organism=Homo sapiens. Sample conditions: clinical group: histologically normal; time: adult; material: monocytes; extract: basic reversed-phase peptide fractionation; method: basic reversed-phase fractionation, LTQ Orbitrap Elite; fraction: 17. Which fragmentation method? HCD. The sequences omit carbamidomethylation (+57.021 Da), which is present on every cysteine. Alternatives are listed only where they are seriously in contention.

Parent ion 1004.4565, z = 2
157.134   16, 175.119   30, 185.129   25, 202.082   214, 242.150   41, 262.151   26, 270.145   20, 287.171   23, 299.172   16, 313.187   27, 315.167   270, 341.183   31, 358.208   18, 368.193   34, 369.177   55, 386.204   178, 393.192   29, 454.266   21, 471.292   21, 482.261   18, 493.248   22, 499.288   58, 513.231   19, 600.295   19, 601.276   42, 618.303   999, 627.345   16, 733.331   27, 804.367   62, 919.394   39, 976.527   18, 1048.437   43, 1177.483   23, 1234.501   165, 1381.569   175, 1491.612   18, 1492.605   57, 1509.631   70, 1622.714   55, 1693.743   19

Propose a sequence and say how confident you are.
SNLALQFGEEDADPGAMSR (99%)

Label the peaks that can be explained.
618.303 y6, 315.167 b3, 202.082 b2, 386.204 b4, 1381.569 y13, 1234.501 y12, 1509.631 y14, 804.367 y8, 499.288 b5, 1492.605 y14-NH3, 369.177 b4-NH3, 1622.714 y15, 1048.437 y10, 601.276 y6-NH3, 242.150 int. LQ, 919.394 y9, 368.193 b4-H2O, 175.119 y1, 393.192 y3, 313.187 int. ALQ, 733.331 y7, 262.151 y2, 185.129 int. LA, 287.171 a3, 1177.483 y11, 471.292 a5, 1693.743 y16, 600.295 y6-H2O, 482.261 b5-NH3, 358.208 a4, 1491.612 y14-H2O, 627.345 b6, 157.134 int. LA-CO, 299.172 int. NLA

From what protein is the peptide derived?
Proteasome subunit alpha type-5 (PSMA5, P28066), residues 117 to 135.

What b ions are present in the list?
b2, b3, b4, b5 and b6.